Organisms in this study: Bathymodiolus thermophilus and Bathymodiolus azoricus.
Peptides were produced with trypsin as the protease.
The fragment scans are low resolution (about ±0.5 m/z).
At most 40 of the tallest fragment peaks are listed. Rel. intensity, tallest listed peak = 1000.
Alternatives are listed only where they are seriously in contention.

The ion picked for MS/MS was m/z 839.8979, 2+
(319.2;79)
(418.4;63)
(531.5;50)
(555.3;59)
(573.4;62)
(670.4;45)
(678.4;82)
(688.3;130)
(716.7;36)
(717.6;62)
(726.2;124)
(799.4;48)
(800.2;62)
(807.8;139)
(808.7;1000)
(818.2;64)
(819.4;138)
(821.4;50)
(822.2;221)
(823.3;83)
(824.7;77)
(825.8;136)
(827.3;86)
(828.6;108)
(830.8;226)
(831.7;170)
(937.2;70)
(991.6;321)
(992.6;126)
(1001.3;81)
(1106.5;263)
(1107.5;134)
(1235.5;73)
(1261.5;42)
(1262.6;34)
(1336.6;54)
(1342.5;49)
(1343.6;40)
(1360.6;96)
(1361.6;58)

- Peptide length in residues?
  15 amino acid residues.

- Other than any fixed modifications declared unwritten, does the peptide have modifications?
  None to report.

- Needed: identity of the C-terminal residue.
  Arginine, R.

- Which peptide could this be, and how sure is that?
  VENTEDPSEFLVSGR 99%

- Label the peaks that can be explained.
  y(3) (319.2), y(4) (418.4), y(5) (531.5), b(5)-18 (555.3), b(5) (573.4), b(6)-18 (670.4), y(6) (678.4), b(6) (688.3), y(13)(2+) (726.2), p-18(2+) (830.8), y(9) (991.6), y(9) 13C (992.6), b(9) (1001.3), y(10) (1106.5), y(10) 13C (1107.5), y(11) (1235.5), b(11) (1261.5), b(11) 13C (1262.6), y(12) (1336.6), b(12)-18 (1342.5), b(12) (1360.6), b(12) 13C (1361.6)

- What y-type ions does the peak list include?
  y3, y4, y5, y6, y9, y10, y11, y12 and y13.

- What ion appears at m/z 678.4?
  m/z 678.4 corresponds to y(6), i.e. the last 6 residues (FLVSGR), charge 1+.

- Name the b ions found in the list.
  b5, b6, b9, b11 and b12.